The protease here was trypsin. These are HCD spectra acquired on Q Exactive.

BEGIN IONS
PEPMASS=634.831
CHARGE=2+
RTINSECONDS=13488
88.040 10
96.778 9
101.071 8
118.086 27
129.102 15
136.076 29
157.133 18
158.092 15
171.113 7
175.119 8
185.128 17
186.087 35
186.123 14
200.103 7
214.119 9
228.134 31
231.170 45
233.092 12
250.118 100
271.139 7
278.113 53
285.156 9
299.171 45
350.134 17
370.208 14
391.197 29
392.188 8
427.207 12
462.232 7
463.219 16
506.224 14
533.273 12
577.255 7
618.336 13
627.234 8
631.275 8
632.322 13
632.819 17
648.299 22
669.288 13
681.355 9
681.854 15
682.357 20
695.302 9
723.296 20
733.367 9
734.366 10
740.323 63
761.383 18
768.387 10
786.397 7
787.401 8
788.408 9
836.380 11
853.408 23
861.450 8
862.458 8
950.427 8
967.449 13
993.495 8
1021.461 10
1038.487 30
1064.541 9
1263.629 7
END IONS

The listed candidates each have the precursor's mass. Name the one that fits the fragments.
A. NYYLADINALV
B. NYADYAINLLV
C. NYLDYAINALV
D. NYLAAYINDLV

Select C (NYLDYAINALV).

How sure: 99%
Fragment assignments: {"imm(D)": 88.040, "y1": 118.086, "imm(Y)": 136.076, "int(AI-CO)": 157.133, "int(NA-CO)": 158.092, "int(AI)": 185.128, "int(NA)": 186.087, "int(IN)": 228.134, "y2": 231.170, "a2": 250.118, "b2": 278.113, "int(AIN)": 299.171, "int(DYA)": 350.134, "int(AINA)": 370.208, "b3": 391.197, "int(YAIN)": 462.232, "int(LDYA)": 463.219, "b4": 506.224, "b5": 669.288, "b6-NH3": 723.296, "b6": 740.323, "b7-NH3": 836.380, "b7": 853.408, "b8-NH3": 950.427, "b8": 967.449, "b9-NH3": 1021.461, "b9": 1038.487}